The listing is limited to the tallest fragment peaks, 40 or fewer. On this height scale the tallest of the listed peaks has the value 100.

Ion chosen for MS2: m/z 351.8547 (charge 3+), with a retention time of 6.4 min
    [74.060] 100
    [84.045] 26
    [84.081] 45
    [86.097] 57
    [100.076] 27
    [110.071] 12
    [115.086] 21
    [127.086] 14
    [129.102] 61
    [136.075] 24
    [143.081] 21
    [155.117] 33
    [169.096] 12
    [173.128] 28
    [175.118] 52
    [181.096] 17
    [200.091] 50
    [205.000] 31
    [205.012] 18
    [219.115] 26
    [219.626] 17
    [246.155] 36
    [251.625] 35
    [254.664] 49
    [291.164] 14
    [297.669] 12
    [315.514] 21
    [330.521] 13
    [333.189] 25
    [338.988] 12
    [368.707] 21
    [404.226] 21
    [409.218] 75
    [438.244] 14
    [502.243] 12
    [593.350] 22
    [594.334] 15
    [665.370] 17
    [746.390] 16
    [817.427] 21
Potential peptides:
1. M(+15.99)VAAAK(+57.02)YAR - 90%
PTMs: oxidation on M1 and carbamidomethylation on K6; Share of listed intensity explained: 29%; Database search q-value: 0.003
Ions assigned:
136.075: imm. Y
175.118: y1
219.115: a2
246.155: y2
297.669: y4²⁺
330.521: precursor-CH4SO³⁺
333.189: y5²⁺
368.707: y6²⁺
404.226: y7²⁺
409.218: y3
594.334: y4
665.370: y5

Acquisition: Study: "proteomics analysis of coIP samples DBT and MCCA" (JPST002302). Biological source: Mus musculus. Sample conditions: genotype: wild type; treatment: anti-MCCA antibody pull-down. Digestion of the proteins employed trypsin. Instrument: Q Exactive (fragmentation by HCD).